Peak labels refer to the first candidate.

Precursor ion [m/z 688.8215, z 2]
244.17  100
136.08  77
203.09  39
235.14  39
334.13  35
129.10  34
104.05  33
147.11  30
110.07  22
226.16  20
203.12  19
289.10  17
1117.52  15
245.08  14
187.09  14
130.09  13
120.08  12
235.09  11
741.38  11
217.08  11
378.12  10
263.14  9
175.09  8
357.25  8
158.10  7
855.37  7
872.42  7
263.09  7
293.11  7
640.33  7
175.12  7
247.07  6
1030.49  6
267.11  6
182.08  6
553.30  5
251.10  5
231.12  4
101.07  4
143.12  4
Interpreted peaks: 147.11 -> y1 +K, 244.17 -> y2 +P, 231.12 -> b2 +MV, 855.37 -> b7, 129.10 -> y1-H2O, 130.09 -> y1-NH3, 226.16 -> y2-H2O, 203.12 -> a2, 101.07 -> immonium Q, 104.05 -> immonium M, 110.07 -> immonium H, 120.08 -> immonium F
Peptide call: MVEHTEQFMPK
Probability correct: 0.90
Mods: none | Precursor error: +1.5 ppm | Intensity explained: 43% | Bond coverage: 4 of 10 | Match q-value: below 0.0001 | From protein: Queuine tRNA-ribosyltransferase (tgt, P66904) | Organism: Staphylococcus aureus | Residues whose order the peaks leave open: M1-V2, E3-Q7, F8-M9

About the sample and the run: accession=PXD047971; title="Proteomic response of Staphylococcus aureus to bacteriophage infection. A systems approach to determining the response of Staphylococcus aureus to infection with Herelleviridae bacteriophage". Taxon: Staphylococcus aureus. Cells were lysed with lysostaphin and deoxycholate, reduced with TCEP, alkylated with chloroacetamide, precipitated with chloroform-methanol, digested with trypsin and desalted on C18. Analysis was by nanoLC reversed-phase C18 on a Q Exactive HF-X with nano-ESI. Recorded for this sample: strain: SA191REV (sequence type 239); material: cells; medium: LB. Digest: trypsin.